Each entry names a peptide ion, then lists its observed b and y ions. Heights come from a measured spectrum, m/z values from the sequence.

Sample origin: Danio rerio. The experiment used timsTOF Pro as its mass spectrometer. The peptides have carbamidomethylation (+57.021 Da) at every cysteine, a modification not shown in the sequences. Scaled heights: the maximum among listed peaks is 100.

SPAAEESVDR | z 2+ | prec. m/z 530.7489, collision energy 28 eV
185.092(3) <b2>;
256.129(10) <b3>;
290.146(17) <y2>;
327.166(12) <b4>;
389.214(10) <y3>;
456.209(10) <b5>;
476.246(36) <y4>;
585.251(6) <b6>;
605.289(58) <y5>;
672.284(6) <b7>;
734.332(65) <y6>;
805.369(84) <y7>;
876.406(100) <y8>;
886.379(7) <b9>;
973.458(6) <y9>

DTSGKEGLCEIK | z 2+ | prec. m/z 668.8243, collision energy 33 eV
217.082(13) <b2>;
260.197(44) <y2>;
304.114(4) <b3>;
361.135(21) <b4>;
389.239(13) <y3>;
489.230(15) <b5>;
549.270(18) <y4>;
618.273(25) <b6>;
662.354(25) <y5>;
675.294(4) <b7>;
719.376(42) <y6>;
788.378(38) <b8>;
848.418(100) <y7>;
948.409(17) <b9>;
976.513(20) <y8>;
1033.535(15) <y9>;
1077.452(17) <b10>;
1120.567(23) <y10>;
1190.536(17) <b11>

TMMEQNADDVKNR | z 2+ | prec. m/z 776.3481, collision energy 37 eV
233.095(3) <b2>;
289.162(25) <y2>;
364.136(51) <b3>;
417.257(58) <y3>;
493.179(58) <b4>;
516.325(60) <y4>;
621.237(12) <b5>;
631.352(71) <y5>;
735.280(22) <b6>;
746.379(47) <y6>;
806.317(20) <b7>;
817.416(86) <y7>;
921.344(18) <b8>;
931.459(100) <y8>;
1036.371(16) <b9>;
1059.518(24) <y9>;
1135.439(5) <b10>;
1188.560(18) <y10>;
1319.601(19) <y11>;
1377.577(6) <b12>;
1450.641(3) <y12>

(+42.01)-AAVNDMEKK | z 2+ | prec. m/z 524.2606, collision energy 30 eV
275.208(21) <y2>;
284.160(31) <b3>;
398.203(21) <b4>;
404.250(100) <y3>;
513.230(17) <b5>;
535.291(74) <y4>;
650.318(53) <y5>;
764.361(98) <y6>;
773.313(5) <b7>;
863.429(53) <y7>;
901.408(5) <b8>;
934.466(28) <y8>

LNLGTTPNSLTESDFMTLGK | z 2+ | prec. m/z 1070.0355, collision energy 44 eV
204.134(84) <y2>;
228.134(65) <b2>;
317.218(15) <y3>;
341.218(48) <b3>;
398.240(16) <b4>;
418.266(58) <y4>;
499.287(79) <b5>;
549.307(100) <y5>;
600.335(87) <b6>;
696.375(32) <y6>;
697.388(71) <b7>;
811.402(60) <y7>;
811.431(39) <b8>;
898.434(52) <y8>;
898.463(16) <b9>;
1011.547(68) <b10>;
1112.595(15) <b11>;
1128.524(74) <y10>;
1241.608(48) <y11>;
1241.637(52) <b12>;
1640.784(35) <y15>

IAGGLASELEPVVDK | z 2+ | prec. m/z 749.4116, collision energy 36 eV
185.128(14) <b2>;
242.150(25) <b3>;
262.140(31) <y2>;
299.171(100) <b4>;
361.208(33) <y3>;
412.255(39) <b5>;
460.277(15) <y4>;
483.293(35) <b6>;
557.329(89) <y5>;
570.325(2) <b7>;
686.372(29) <y6>;
699.367(10) <b8>;
799.456(25) <y7>;
812.451(15) <b9>;
928.499(7) <y8>;
941.494(8) <b10>;
1015.531(32) <y9>;
1038.547(6) <b11>;
1086.568(2) <y10>;
1137.615(10) <b12>;
1199.652(11) <y11>;
1236.683(8) <b13>;
1256.673(9) <y12>;
1313.695(3) <y13>;
1351.710(2) <b14>;
1384.732(4) <y14>

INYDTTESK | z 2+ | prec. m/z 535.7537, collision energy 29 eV
363.187(68) <y3>;
464.235(52) <y4>;
565.283(80) <y5>;
680.310(66) <y6>;
843.373(92) <y7>;
957.416(100) <y8>

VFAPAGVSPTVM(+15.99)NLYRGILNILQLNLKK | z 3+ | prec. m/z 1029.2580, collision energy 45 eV
247.144(22) <b2>;
275.208(16) <y2>;
318.181(97) <b3>;
388.292(16) <y3>;
415.234(4) <b4>;
486.271(43) <b5>;
502.335(20) <y4>;
543.293(60) <b6>;
598.890(28) <y10^2>;
615.419(10) <y5>;
642.361(100) <b7>;
729.393(34) <b8>;
743.477(16) <y6>;
761.993(9) <y13^2>;
843.525(26) <y14^2>;
856.561(19) <y7>;
927.493(17) <b10>;
957.088(8) <y16^2>;
969.646(4) <y8>;
1002.043(16) <b19^2>;
1026.562(4) <b11>;
1030.606(29) <y17^2>;
1059.064(4) <b20^2>;
1080.140(16) <y18^2>;
1083.688(6) <y9>;
1115.606(8) <b21^2>;
1130.664(9) <y19^2>;
1179.191(27) <y20^2>;
1196.772(4) <y10>;
1222.707(33) <y21^2>;
1236.178(17) <b23^2>;
1272.241(19) <y22^2>;
1292.720(8) <b24^2>;
1300.751(35) <y23^2>;
1336.270(20) <y24^2>;
1384.796(35) <y25^2>;
1420.315(19) <y26^2>

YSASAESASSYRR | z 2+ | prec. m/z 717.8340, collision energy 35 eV
251.103(100) <b2>;
322.140(47) <b3>;
331.220(43) <y2>;
409.172(60) <b4>;
480.209(30) <b5>;
494.283(11) <y3>;
581.315(50) <y4>;
609.251(40) <b6>;
668.347(53) <y5>;
696.284(12) <b7>;
739.385(72) <y6>;
767.321(10) <b8>;
826.417(71) <y7>;
854.353(13) <b9>;
955.459(43) <y8>;
1026.496(48) <y9>;
1113.528(41) <y10>;
1184.565(18) <y11>;
1260.549(61) <b12>;
1271.597(24) <y12>

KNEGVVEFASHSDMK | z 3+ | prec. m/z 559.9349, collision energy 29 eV
278.153(36) <y2>;
352.655(76) <y6^2>;
372.188(41) <b3>;
393.180(14) <y3>;
429.209(22) <b4>;
461.708(6) <y8^2>;
480.212(17) <y4>;
526.229(32) <y9^2>;
528.278(100) <b5>;
575.763(29) <y10^2>;
617.271(31) <y5>;
627.346(30) <b6>;
643.312(42) <b12^2>;
700.826(33) <b13^2>;
704.303(20) <y6>;
718.330(15) <y13^2>;
756.389(30) <b7>;
775.340(35) <y7>;
775.351(14) <y14^2>;
903.457(6) <b8>;
922.409(15) <y8>;
974.494(13) <b9>;
1051.451(6) <y9>;
1061.526(6) <b10>

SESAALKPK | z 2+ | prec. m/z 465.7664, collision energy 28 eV
217.082(18) <b2>;
244.166(39) <y2>;
304.114(52) <b3>;
372.261(66) <y3>;
375.151(33) <b4>;
446.188(6) <b5>;
485.345(16) <y4>;
556.382(95) <y5>;
559.272(13) <b6>;
627.419(39) <y6>;
714.451(100) <y7>;
784.420(7) <b8>;
843.493(13) <y8>

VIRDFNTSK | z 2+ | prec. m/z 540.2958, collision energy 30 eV
213.160(31) <b2>;
234.145(57) <y2>;
335.193(53) <y3>;
369.261(19) <b3>;
449.235(35) <y4>;
484.288(80) <b4>;
596.304(64) <y5>;
631.356(100) <b5>;
711.331(29) <y6>;
745.399(72) <b6>;
846.447(56) <b7>;
867.432(40) <y7>;
933.479(30) <b8>

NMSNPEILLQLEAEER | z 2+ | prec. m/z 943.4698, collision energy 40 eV
246.091(69) <b2>;
304.162(49) <y2>;
333.123(47) <b3>;
433.204(56) <y3>;
447.166(75) <b4>;
504.241(68) <y4>;
544.218(14) <b5>;
633.284(60) <y5>;
673.261(47) <b6>;
746.368(53) <y6>;
786.345(100) <b7>;
874.427(79) <y7>;
899.429(11) <b8>;
987.511(81) <y8>;
1012.513(38) <b9>;
1100.595(57) <y9>;
1140.572(15) <b10>;
1213.679(62) <y10>;
1253.656(14) <b11>;
1439.774(12) <y12>

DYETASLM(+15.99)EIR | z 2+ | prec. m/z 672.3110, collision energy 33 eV
279.098(57) <b2>;
288.203(26) <y2>;
408.140(48) <b3>;
417.246(31) <y3>;
509.188(32) <b4>;
564.281(63) <y4>;
580.225(26) <b5>;
667.257(17) <b6>;
677.365(31) <y5>;
764.397(100) <y6>;
780.341(25) <b7>;
835.434(42) <y7>;
936.482(49) <y8>;
1065.525(8) <y9>